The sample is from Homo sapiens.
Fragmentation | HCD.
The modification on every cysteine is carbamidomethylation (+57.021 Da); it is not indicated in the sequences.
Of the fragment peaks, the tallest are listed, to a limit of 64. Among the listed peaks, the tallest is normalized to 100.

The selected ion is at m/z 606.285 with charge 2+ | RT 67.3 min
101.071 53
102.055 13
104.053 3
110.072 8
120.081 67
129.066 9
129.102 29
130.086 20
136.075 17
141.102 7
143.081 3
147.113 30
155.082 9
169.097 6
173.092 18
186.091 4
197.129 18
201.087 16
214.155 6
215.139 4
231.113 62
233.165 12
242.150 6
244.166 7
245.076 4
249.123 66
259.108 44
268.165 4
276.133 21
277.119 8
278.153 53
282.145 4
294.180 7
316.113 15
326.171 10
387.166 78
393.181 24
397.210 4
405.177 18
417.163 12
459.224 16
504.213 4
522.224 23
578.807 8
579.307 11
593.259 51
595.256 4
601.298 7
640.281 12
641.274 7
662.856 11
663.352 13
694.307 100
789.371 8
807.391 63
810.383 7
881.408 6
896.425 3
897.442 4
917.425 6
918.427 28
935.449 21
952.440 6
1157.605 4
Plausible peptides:
1. EFQLTAEDMK 99%
Modifications: none | Intensity explained: 78% | Bonds covered: 8 of 9 | Source protein: Aldo-keto reductase family 1 member C3 (AKR1C3, P42330) | Residues the ladder does not order: E1-F2
Peaks accounted for:
m/z 147.11: y1+ +K
m/z 278.15: y2+ +M
m/z 393.18: y3+ +D
m/z 522.22: y4+ +E
m/z 593.26: y5+ +A
m/z 694.31: y6+ +T
m/z 807.39: y7+ +L
m/z 935.45: y8+ +Q
m/z 277.12: b2+ +EF
m/z 405.18: b3+ +Q
m/z 129.10: y1-H2O+
m/z 130.09: y1-NH3+
m/z 504.21: y4-H2O+
m/z 918.43: y8-NH3+
m/z 459.22: y8-H2O++
m/z 259.11: b2-H2O+
m/z 387.17: b3-H2O+
m/z 601.30: b5-H2O+
m/z 102.06: a1+
m/z 249.12: a2+
m/z 155.08: int(TA-H2O)
m/z 173.09: int(TA)
m/z 197.13: int(LT-H2O)
m/z 201.09: int(AE)
m/z 214.16: int(QL-CO)
m/z 215.14: int(LT)
m/z 242.15: int(QL)
m/z 245.08: int(ED)
m/z 276.13: int(FQ)
m/z 316.11: int(AED)
m/z 417.16: int(TAED)
m/z 101.07: Imm-Q
m/z 104.05: Imm-M
m/z 120.08: Imm-F